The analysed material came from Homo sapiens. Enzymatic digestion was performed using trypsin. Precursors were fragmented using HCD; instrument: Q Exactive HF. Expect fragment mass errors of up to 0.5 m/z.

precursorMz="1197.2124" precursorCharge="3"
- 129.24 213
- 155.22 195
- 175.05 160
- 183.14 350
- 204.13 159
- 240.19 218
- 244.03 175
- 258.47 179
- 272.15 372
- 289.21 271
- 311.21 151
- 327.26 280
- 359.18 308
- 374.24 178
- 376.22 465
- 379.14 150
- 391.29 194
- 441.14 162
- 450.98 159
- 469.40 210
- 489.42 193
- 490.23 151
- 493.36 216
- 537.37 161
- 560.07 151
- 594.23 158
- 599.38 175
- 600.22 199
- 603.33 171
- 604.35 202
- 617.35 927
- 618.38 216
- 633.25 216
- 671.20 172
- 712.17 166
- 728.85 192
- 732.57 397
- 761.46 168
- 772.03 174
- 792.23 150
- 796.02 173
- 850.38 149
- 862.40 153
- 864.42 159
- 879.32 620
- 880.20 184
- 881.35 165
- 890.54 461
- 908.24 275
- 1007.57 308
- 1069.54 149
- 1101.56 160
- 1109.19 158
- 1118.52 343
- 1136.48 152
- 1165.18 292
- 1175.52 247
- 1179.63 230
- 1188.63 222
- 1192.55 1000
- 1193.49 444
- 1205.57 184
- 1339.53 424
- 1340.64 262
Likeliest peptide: KENSSSSSTPLSNGPLN[+0.9840]GDVDYFGQQFDQISNR
Estimated confidence: less likely
Other candidates: KENSSSSSTPLSN[+0.9840]GPLNGDVDYFGQQFDQISNR (less likely)
These differ only in where the modification sits.
Measured neutral mass: 3588.615 Da
Fragment matches for the leading candidate:
- 129.24 213 "none"
- 155.22 195 "none"
- 175.05 160 "y1"
- 183.14 350 "none"
- 204.13 159 "none"
- 240.19 218 "b2-H2O"
- 244.03 175 "none"
- 258.47 179 "none"
- 272.15 372 "y2-NH3"
- 289.21 271 "y2"
- 311.21 151 "none"
- 327.26 280 "none"
- 359.18 308 "y3-NH3"
- 374.24 178 "none"
- 376.22 465 "y3"
- 379.14 150 "none"
- 391.29 194 "none"
- 441.14 162 "b4-H2O"
- 450.98 159 "none"
- 469.40 210 "none"
- 489.42 193 "y4"
- 490.23 151 "none"
- 493.36 216 "none"
- 537.37 161 "none"
- 560.07 151 "b11++"
- 594.23 158 "none"
- 599.38 175 "y5-H2O"
- 600.22 199 "y5-NH3"
- 603.33 171 "b12++"
- 604.35 202 "none"
- 617.35 927 "y5"
- 618.38 216 "y5 13C"
- 633.25 216 "b6"
- 671.20 172 "none"
- 712.17 166 "none"
- 728.85 192 "none"
- 732.57 397 "y6"
- 761.46 168 "none"
- 772.03 174 "none"
- 792.23 150 "none"
- 796.02 173 "none"
- 850.38 149 "none"
- 862.40 153 "y7-NH3"
- 864.42 159 "none"
- 879.32 620 "y7"
- 880.20 184 "none"
- 881.35 165 "none"
- 890.54 461 "none"
- 908.24 275 "b9"
- 1007.57 308 "y8"
- 1069.54 149 "none"
- 1101.56 160 "b11-NH3"
- 1109.19 158 "none"
- 1118.52 343 "b11"
- 1136.48 152 "y20++"
- 1165.18 292 "none"
- 1175.52 247 "y10-NH3"
- 1179.63 230 "none"
- 1188.63 222 "none"
- 1192.55 1000 "y10"
- 1193.49 444 "y10 13C"
- 1205.57 184 "b12"
- 1339.53 424 "y11"
- 1340.64 262 "y11 13C"